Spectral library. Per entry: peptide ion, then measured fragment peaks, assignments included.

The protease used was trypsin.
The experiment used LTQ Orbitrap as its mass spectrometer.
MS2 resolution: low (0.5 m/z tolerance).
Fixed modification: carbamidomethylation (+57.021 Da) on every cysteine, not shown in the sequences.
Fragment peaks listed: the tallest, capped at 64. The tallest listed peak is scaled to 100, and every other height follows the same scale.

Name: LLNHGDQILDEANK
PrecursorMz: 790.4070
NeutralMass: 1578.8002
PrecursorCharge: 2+
ions:
- [1434.6, 4, "b13 13C"]
- [1433.6, 6, "b13"]
- [1320.8, 6, "b12 13C"]
- [1319.7, 17, "b12"]
- [1249.8, 6, "b11 13C"]
- [1248.7, 13, "b11"]
- [1239.5, 13, "y11"]
- [1120.8, 21]
- [1119.5, 33, "b10"]
- [1118.9, 7]
- [1103.6, 13, "y10 13C"]
- [1102.7, 36, "y10"]
- [1045.5, 5, "y9"]
- [1022.4, 3]
- [1005.6, 8, "b9 13C"]
- [1004.7, 17, "b9"]
- [931.4, 6, "y8 13C"]
- [930.5, 14, "y8"]
- [914.6, 4, "y8-NH3 13C"]
- [913.6, 10, "y8-NH3"]
- [892.4, 4, "b8 13C"]
- [891.4, 15, "b8"]
- [885.4, 6]
- [875.4, 4]
- [874.5, 4, "b8-NH3"]
- [784.5, 5, "y7-H2O"]
- [783.6, 4]
- [782.6, 30]
- [781.9, 100, "precursor-H2O 2+"]
- [780.7, 8]
- [778.4, 4, "b7"]
- [773.5, 13]
- [772.8, 17]
- [771.8, 4]
- [769.4, 4]
- [764.3, 5]
- [745.8, 9]
- [739.6, 6]
- [736.0, 19]
- [734.2, 5]
- [694.8, 7]
- [689.4, 14, "y6"]
- [678.0, 13]
- [677.3, 40, "y12 2+"]
- [669.0, 11]
- [668.4, 4]
- [660.9, 6]
- [660.1, 12]
- [651.4, 5, "b6 13C"]
- [650.5, 20, "b6"]
- [648.3, 4]
- [643.7, 5]
- [620.6, 32, "y11 2+"]
- [577.4, 4, "y5 13C"]
- [576.3, 14, "y5"]
- [535.3, 4, "b5"]
- [478.3, 5, "b4"]
- [462.3, 4]
- [461.4, 23, "y4 or b4-NH3"]
- [450.3, 6, "a4"]
- [444.4, 5]
- [443.4, 7, "y4-H2O"]
- [426.4, 3]
- [332.4, 12, "y3"]
Certainty: almost certain, 99%

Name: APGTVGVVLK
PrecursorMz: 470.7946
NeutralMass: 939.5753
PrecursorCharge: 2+
ions:
- [794.5, 4, "b9"]
- [776.6, 4, "b9-H2O"]
- [773.5, 3, "y8 13C"]
- [772.6, 23, "y8"]
- [769.4, 4]
- [754.7, 2]
- [715.5, 2, "y7"]
- [698.5, 7]
- [697.4, 16]
- [696.5, 15]
- [663.5, 2, "b8-H2O"]
- [641.5, 5]
- [627.0, 3]
- [626.0, 12]
- [614.5, 10, "y6"]
- [591.9, 2]
- [515.4, 10, "y5"]
- [503.8, 2]
- [495.3, 4]
- [494.4, 8]
- [482.5, 2]
- [466.2, 4]
- [465.1, 13]
- [464.4, 17]
- [462.5, 28]
- [461.7, 100, "precursor-H2O 2+"]
- [459.7, 3]
- [458.6, 7]
- [457.3, 2]
- [456.4, 2]
- [454.0, 2]
- [453.1, 21]
- [452.2, 8]
- [449.1, 3]
- [447.9, 28]
- [447.2, 16]
- [445.3, 3]
- [444.1, 2]
- [442.9, 2]
- [440.5, 4]
- [435.5, 53, "y9 2+"]
- [434.8, 3]
- [431.4, 2]
- [430.0, 57]
- [429.4, 15]
- [427.3, 4, "b5 13C"]
- [426.3, 16, "b5"]
- [425.0, 2]
- [417.7, 4]
- [416.7, 8]
- [408.3, 5, "b5-H2O"]
- [388.5, 3]
- [379.2, 2]
- [377.8, 2]
- [359.3, 2, "y3"]
- [327.2, 3, "b4"]
- [314.2, 3]
- [309.4, 2]
- [261.3, 3]
- [260.2, 6]
- [244.2, 3]
- [243.3, 7, "y2-NH3"]
- [215.2, 3]
- [169.1, 3, "b2"]
Certainty: almost certain, 99%

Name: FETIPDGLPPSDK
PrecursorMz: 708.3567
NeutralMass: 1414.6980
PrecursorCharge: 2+
ions:
- [1269.4, 6, "b12"]
- [1205.8, 5]
- [1140.5, 4, "y11 13C"]
- [1139.5, 13, "y11"]
- [1042.8, 7]
- [1038.6, 6, "y10"]
- [970.0, 6]
- [949.2, 3]
- [946.6, 5]
- [926.6, 31, "y9 13C"]
- [925.5, 100, "y9"]
- [923.4, 6]
- [907.7, 4]
- [890.1, 3]
- [874.5, 8, "b8 13C"]
- [873.4, 29, "b8"]
- [867.6, 3]
- [864.6, 3]
- [863.5, 3]
- [856.6, 8, "b8-H2O 13C"]
- [855.4, 15, "b8-H2O"]
- [795.2, 3]
- [757.5, 13]
- [703.5, 4, "b6"]
- [701.2, 3]
- [700.1, 56]
- [699.4, 64, "precursor-H2O 2+"]
- [696.8, 6]
- [693.8, 3]
- [692.8, 5]
- [691.6, 12]
- [690.6, 28]
- [687.1, 8]
- [686.2, 6]
- [681.9, 6]
- [677.7, 6]
- [677.0, 4]
- [675.7, 4]
- [660.5, 3]
- [659.3, 4]
- [656.3, 3, "y6"]
- [652.2, 17]
- [642.8, 3]
- [624.8, 4]
- [622.2, 4]
- [619.0, 3]
- [614.5, 3]
- [594.4, 5]
- [591.5, 3]
- [588.5, 3]
- [571.3, 4]
- [570.3, 3]
- [561.3, 3]
- [544.4, 6, "y5 13C"]
- [543.4, 59, "y5"]
- [525.4, 4]
- [492.5, 4]
- [491.1, 20, "b4"]
- [474.4, 4, "b4-H2O 13C"]
- [473.3, 31, "b4-H2O"]
- [463.2, 10, "a4 or y9 2+"]
- [446.4, 3, "y4"]
- [378.1, 7, "b3"]
- [360.3, 12, "b3-H2O"]
Certainty: almost certain, 99%

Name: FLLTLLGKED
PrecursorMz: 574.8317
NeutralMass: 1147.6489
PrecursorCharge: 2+
ions:
- [1015.7, 18, "b9"]
- [977.5, 5]
- [888.5, 11, "y8"]
- [886.8, 13, "b8"]
- [886.1, 4]
- [819.5, 11]
- [789.8, 4]
- [775.6, 8, "y7"]
- [758.5, 4]
- [740.5, 4, "b7-H2O"]
- [730.3, 4]
- [729.3, 4]
- [711.6, 4]
- [710.9, 4]
- [707.4, 8]
- [706.5, 42]
- [701.5, 18, "b6"]
- [683.8, 8]
- [683.0, 3]
- [674.3, 6, "y6"]
- [643.6, 3]
- [642.4, 10]
- [624.3, 8]
- [594.6, 3]
- [593.5, 22]
- [588.7, 6]
- [570.1, 10]
- [569.1, 22]
- [568.1, 27]
- [566.7, 5]
- [565.6, 100, "precursor-H2O 2+"]
- [563.2, 9]
- [562.2, 9, "y5 13C"]
- [561.3, 22, "y5"]
- [559.8, 5]
- [558.7, 3]
- [557.1, 5]
- [556.4, 19]
- [555.3, 6]
- [553.6, 3]
- [552.6, 4]
- [551.7, 3]
- [539.5, 3]
- [537.5, 8]
- [535.8, 4]
- [530.1, 4]
- [517.6, 4]
- [508.4, 12, "b9 2+"]
- [507.3, 4]
- [506.3, 24]
- [501.1, 4]
- [494.4, 5]
- [489.6, 4]
- [480.3, 3]
- [457.3, 4, "b4-H2O"]
- [448.4, 28, "y4"]
- [442.4, 13]
- [424.5, 14]
- [419.4, 13]
- [406.3, 3]
- [391.3, 4, "y3"]
- [329.3, 3]
- [263.2, 3, "y2"]
- [245.0, 7, "y2-H2O"]
Certainty: highly likely, 85%
Lower-ranked matches: FILTLLGKED, less likely, 10%

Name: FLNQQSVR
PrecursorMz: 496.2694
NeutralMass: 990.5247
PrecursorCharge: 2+
ions:
- [855.6, 4]
- [846.6, 3]
- [844.3, 3]
- [817.5, 4, "b7"]
- [800.5, 3, "b7-NH3"]
- [799.9, 5]
- [783.4, 3]
- [777.5, 10]
- [776.5, 25]
- [765.4, 2]
- [733.6, 3]
- [732.5, 21, "y6 13C"]
- [731.4, 85, "y6"]
- [718.3, 2]
- [714.6, 4]
- [686.8, 2]
- [675.5, 4]
- [663.8, 2]
- [631.3, 6, "b5"]
- [617.5, 14, "y5"]
- [578.0, 3]
- [491.1, 2]
- [490.4, 14]
- [489.4, 17, "y4"]
- [488.5, 12]
- [487.6, 100, "precursor-H2O 2+"]
- [486.8, 46]
- [481.0, 2]
- [479.1, 14]
- [478.1, 22]
- [477.2, 6]
- [472.6, 10]
- [470.5, 4]
- [465.2, 3]
- [456.8, 2]
- [455.7, 3]
- [454.7, 14]
- [446.5, 2]
- [432.4, 4]
- [423.7, 4]
- [422.8, 6]
- [422.0, 3]
- [419.9, 6]
- [417.4, 4]
- [411.0, 4]
- [401.9, 12]
- [389.3, 3]
- [381.6, 2]
- [375.2, 4, "b3"]
- [367.8, 2]
- [366.5, 20, "y6 2+"]
- [362.2, 2, "y3 13C"]
- [361.4, 16, "y3"]
- [349.4, 3]
- [348.5, 3]
- [274.4, 6, "y2"]
- [262.2, 2]
- [261.2, 12, "b2"]
- [242.9, 3]
- [234.3, 2]
- [233.2, 20, "a2"]
- [215.1, 5]
- [187.1, 5]
- [175.2, 5, "y1"]
Certainty: almost certain, 99%

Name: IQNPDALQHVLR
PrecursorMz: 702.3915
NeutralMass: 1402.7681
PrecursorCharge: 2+
ions:
- [1229.8, 9, "b11"]
- [1163.7, 17, "y10 13C"]
- [1162.7, 47, "y10"]
- [1154.7, 4]
- [1116.7, 17, "b10"]
- [1049.6, 31, "y9 13C"]
- [1048.6, 100, "y9"]
- [1017.7, 11, "b9"]
- [981.6, 5]
- [954.8, 5]
- [880.7, 9, "b8"]
- [837.7, 8, "y7 13C"]
- [836.6, 24, "y7"]
- [833.6, 7]
- [818.6, 11, "y7-H2O"]
- [776.5, 4]
- [765.7, 10, "y6"]
- [735.3, 7, "b7-NH3"]
- [697.3, 10]
- [696.3, 18]
- [695.4, 5]
- [694.6, 7]
- [693.8, 63, "precursor-H2O 2+"]
- [693.0, 61]
- [692.3, 35]
- [690.7, 7]
- [687.3, 7]
- [685.7, 17]
- [684.7, 46]
- [683.6, 17]
- [677.8, 4]
- [669.6, 15]
- [659.0, 4]
- [652.6, 16]
- [651.6, 30]
- [648.4, 4]
- [645.9, 4, "y11 2+"]
- [644.5, 27]
- [639.7, 6]
- [637.5, 21]
- [635.3, 6]
- [629.3, 6]
- [624.5, 4]
- [604.6, 5]
- [595.3, 4]
- [589.6, 6]
- [588.4, 5]
- [582.6, 25]
- [581.9, 88, "y10 2+"]
- [574.3, 4]
- [573.2, 4]
- [571.5, 4]
- [568.5, 6, "b5"]
- [560.0, 5]
- [539.2, 4]
- [525.5, 4, "y4 13C"]
- [524.5, 24, "y4"]
- [387.4, 8, "y3"]
- [356.2, 14, "b3"]
- [339.3, 7, "b3-NH3"]
- [288.3, 23, "y2"]
- [243.1, 5]
- [242.2, 11, "b2"]
- [225.1, 6, "b2-NH3"]
Certainty: almost certain, 99%